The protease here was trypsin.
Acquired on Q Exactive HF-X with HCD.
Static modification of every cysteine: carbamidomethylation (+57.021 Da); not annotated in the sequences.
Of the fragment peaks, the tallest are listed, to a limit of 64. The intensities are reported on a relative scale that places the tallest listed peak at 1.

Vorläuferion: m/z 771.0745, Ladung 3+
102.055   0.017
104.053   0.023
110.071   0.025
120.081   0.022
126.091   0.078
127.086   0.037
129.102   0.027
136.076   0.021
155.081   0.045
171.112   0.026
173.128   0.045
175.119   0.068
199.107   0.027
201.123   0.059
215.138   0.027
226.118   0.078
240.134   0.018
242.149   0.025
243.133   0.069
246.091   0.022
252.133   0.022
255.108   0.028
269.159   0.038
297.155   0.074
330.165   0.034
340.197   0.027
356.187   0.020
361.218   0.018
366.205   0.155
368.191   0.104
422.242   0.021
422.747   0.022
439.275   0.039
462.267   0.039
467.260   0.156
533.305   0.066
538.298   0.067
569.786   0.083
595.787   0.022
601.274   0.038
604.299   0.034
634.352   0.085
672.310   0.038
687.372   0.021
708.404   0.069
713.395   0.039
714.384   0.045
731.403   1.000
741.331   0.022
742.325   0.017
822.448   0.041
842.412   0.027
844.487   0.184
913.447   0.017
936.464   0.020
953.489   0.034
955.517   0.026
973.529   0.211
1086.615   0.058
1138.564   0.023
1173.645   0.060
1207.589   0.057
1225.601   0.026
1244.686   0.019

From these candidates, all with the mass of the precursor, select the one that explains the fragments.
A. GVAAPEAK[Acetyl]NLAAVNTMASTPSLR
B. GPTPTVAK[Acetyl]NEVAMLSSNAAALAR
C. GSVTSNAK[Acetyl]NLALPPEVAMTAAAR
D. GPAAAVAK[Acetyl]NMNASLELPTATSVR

D fits best.

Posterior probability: 0.99
Identified fragments: 175.119: y1, 361.218: y3, 462.267: y4, 533.305: y5, 634.352: y6, 731.403: y7, 366.205: y7(2+), 844.487: y8, 422.747: y8(2+), 973.529: y9, 1086.615: y10, 1173.645: y11, 1244.686: y12, 155.081: b2, 226.118: b3, 297.155: b4, 368.191: b5, 467.260: b6, 538.298: b7, 708.404: b8, 822.448: b9, 953.489: b10, 1138.564: b12, 569.786: b12(2+), 1225.601: b13, 713.395: y7-H2O, 714.384: y7-NH3, 955.517: y9-H2O, 936.464: b10-NH3, 1207.589: b13-H2O, 604.299: b13-H2O(2+), 127.086: a2, 269.159: a4, 340.197: a5, 171.112: internal AV, 173.128: internal SL-CO, 199.107: internal PT, 201.123: internal SL, 215.138: internal LE-CO, 240.134: internal PAA, 242.149: internal AK[Acetyl], 243.133: internal LE, 246.091: internal NM, 330.165: internal SLE, 102.055: Imm-E, 104.053: Imm-M, 126.091: Imm-K(ac)-NH3